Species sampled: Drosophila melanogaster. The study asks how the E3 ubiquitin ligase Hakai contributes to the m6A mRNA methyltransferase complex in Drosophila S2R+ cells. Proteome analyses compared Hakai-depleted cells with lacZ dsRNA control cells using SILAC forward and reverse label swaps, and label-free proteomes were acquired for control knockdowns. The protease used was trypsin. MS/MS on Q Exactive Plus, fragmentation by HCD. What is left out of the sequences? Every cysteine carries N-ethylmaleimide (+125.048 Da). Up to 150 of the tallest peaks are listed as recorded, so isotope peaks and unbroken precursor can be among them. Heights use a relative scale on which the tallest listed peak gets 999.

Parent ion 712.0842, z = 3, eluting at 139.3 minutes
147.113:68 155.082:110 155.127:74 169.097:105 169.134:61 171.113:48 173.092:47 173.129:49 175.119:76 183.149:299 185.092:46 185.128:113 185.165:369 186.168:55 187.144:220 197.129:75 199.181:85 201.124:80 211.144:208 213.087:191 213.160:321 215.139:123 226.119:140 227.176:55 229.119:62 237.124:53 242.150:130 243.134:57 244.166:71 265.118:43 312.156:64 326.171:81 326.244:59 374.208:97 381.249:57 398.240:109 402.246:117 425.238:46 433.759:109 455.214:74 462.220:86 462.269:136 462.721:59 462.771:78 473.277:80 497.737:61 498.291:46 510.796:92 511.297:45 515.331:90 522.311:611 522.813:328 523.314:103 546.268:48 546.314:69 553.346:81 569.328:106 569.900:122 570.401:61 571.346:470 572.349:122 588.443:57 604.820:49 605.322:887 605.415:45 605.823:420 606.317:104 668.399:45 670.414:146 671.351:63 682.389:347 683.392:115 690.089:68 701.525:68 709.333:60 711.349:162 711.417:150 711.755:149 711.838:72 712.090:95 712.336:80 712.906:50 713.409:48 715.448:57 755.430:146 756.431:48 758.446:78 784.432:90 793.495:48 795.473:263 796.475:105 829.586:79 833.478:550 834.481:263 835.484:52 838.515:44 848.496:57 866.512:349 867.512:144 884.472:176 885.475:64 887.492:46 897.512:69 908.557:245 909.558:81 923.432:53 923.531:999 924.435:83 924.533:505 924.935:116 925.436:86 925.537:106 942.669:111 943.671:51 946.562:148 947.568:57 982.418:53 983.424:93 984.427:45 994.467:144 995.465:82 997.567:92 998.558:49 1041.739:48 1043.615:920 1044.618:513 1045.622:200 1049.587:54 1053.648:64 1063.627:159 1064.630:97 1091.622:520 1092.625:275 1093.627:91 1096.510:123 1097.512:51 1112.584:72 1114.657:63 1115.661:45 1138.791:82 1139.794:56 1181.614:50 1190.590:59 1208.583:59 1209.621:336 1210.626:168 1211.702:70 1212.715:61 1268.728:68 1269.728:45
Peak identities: y1 147.113, int GP 155.082, int PA 169.097, int VP-CO 169.134, int SI-CO 173.129, int PI-CO 183.149, int PS 185.092, int IA 185.128, int IV-CO 185.165, int IV-CO iso1 186.168, int VP 197.129, int SI 201.124, int PI 211.144, int PD 213.087, int IV 213.160, int EI-CO 215.139, int AGP 226.119, int VE 229.119, int IAG 242.150, int EI 243.134, int VPD 312.156, int PIY 374.208, b7++ 398.240, int PDVL 425.238, b8++ 433.759, b9++ 462.269, b9++ iso1 462.771, int PIYV 473.277, b10++ 510.796, b10++ iso1 511.297, y9++ 522.311, y9++ iso1 522.813, y9++ iso2 523.314, b11++ 546.314, b5 553.346, y5 571.346, y5 iso1 572.349, y6 670.414, b6 682.389, b6 iso1 683.392, b7 795.473, b7 iso1 796.475, y7 833.478, y7 iso1 834.481, y7 iso2 835.484, a8 838.515, b8-H2O 848.496, b8 866.512, b8 iso1 867.512, b9 923.531, b9 iso1 924.533, b9 iso2 925.537, y8 946.562, y8 iso1 947.568, y9 1043.615, y9 iso1 1044.618, y9 iso2 1045.622, a11 1063.627, a11 iso1 1064.630, b11 1091.622, b11 iso1 1092.625, b11 iso2 1093.627, y10 1114.657, y10 iso1 1115.661, y11 1211.702, y11 iso1 1212.715, y12 1268.728, y12 iso1 1269.728
Likeliest peptide: RPSIVEIAGPAPIYVPDVLK
Certainty: 99%
Elemental formula: C100H164N24O27 | Explained intensity: 61% | Backbone bonds with an ion: 12 of 19 | Protein: Mechanosensitive cation channel Tmem63 (Tmem63, Q6NP91) | Protein positions: 702-721 | Measured neutral mass: 2133.231 Da